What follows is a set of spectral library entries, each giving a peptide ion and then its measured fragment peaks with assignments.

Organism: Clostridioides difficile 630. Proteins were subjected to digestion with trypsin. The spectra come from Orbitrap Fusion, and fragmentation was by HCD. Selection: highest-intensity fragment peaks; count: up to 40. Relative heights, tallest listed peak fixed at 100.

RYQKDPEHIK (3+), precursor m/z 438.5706
pk 147.112 22 y1+
pk 149.465 16
pk 149.475 11
pk 173.440 56
pk 175.119 19
pk 223.155 12
pk 235.083 28
pk 240.135 12
pk 249.098 10
pk 251.149 19
pk 252.110 20
pk 257.652 10
pk 260.196 10 y2+
pk 267.108 20
pk 275.150 12
pk 288.203 100
pk 292.176 13 a2+
pk 307.685 15
pk 312.179 17 y5++
pk 320.172 25 b2+
pk 337.670 18 b5-NH3++
pk 346.183 37 b5++
pk 364.164 33 int. PEH
pk 380.190 17 int. EHI
pk 397.256 17 y3+
pk 403.230 47
pk 406.852 11
pk 407.185 13
pk 420.235 20 a3+
pk 448.231 29 b3+
pk 465.259 20
pk 477.245 12 int. PEHI
pk 510.197 13
pk 513.763 16
pk 526.297 12 y4+
pk 527.761 20 b8++
pk 531.325 15
pk 576.322 16 b4+
pk 623.350 33 y5+
pk 691.354 27 b5+
Match confidence: 99%

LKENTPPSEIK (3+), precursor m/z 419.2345
pk 147.112 35 y1+
pk 149.023 49
pk 152.691 8
pk 173.432 87
pk 173.451 35
pk 175.120 23
pk 183.058 10
pk 185.092 16
pk 185.128 9
pk 197.164 15
pk 199.180 10
pk 215.139 9
pk 220.071 16
pk 226.082 11
pk 226.155 17
pk 228.135 12
pk 260.197 33 y2+
pk 289.161 31
pk 296.124 43 int. PSE-H2O
pk 314.135 66 int. PSE
pk 335.694 21 y6++
pk 349.149 12
pk 349.637 10
pk 352.546 10
pk 371.231 24 b3+
pk 388.701 18
pk 399.218 11
pk 411.188 20 int. PPSE
pk 423.330 11
pk 427.222 26 int. PSEI
pk 428.220 14
pk 476.274 27 y4+
pk 485.278 12 b4+
pk 497.203 10
pk 501.237 13
pk 532.283 14
pk 573.323 100 y5+
pk 670.375 43 y6+
Match confidence: 99%

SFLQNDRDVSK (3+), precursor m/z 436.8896
pk 144.080 6
pk 147.113 13 y1+
pk 151.050 6
pk 162.091 12
pk 171.112 4
pk 173.428 10
pk 173.447 20
pk 175.118 9
pk 207.113 100 a2+
pk 216.135 8 y2-H2O+
pk 225.124 7
pk 226.156 4
pk 233.166 7
pk 234.145 16 y2+
pk 235.108 9 b2+
pk 242.149 4 int. LQ
pk 306.132 4
pk 333.215 6 y3+
pk 416.259 4
pk 471.308 7
pk 472.233 7 y8-H2O++
pk 472.728 11 y8-NH3++
pk 481.239 8 y8++
pk 537.782 12 y9++
pk 586.373 10
pk 604.342 6 y5+
pk 612.236 7
pk 629.271 4
pk 705.325 4 b6+
pk 742.347 13
pk 743.362 4
pk 798.345 4
pk 813.421 7
pk 815.403 6 y7-H2O+
pk 816.379 6 y7-NH3+
pk 833.417 22 y7+
pk 841.420 6
pk 944.450 6 y8-NH3+
pk 946.468 6
pk 961.483 5 y8+
Match confidence: 99%

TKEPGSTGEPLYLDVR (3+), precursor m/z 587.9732
pk 173.429 17
pk 173.449 14
pk 175.119 13 y1+
pk 183.149 31 int. PL-CO
pk 187.070 7 int. GE
pk 199.180 22
pk 211.144 18 int. PL
pk 230.150 14 b2+
pk 234.145 8
pk 249.158 6
pk 274.187 100 y2+
pk 359.192 12 b3+
pk 374.207 8 int. PLY
pk 385.232 8
pk 389.213 13 y3+
pk 438.254 15 y7++
pk 502.300 25 y4+
pk 511.218 7
pk 529.228 17 int. PGSTGE
pk 602.315 8 int. PLYLD
pk 665.361 80 y5+
pk 671.295 12
pk 684.367 11
pk 688.328 9
pk 735.881 9
pk 752.327 9
pk 758.372 11 b8+
pk 767.884 6
pk 768.379 7
pk 769.447 8
pk 770.369 6
pk 778.448 35 y6+
pk 792.425 7
pk 797.452 14
pk 851.394 8
pk 869.403 8 b9-H2O+
pk 875.497 70 y7+
pk 887.413 19 b9+
pk 898.468 7
pk 910.541 10
Match confidence: 99%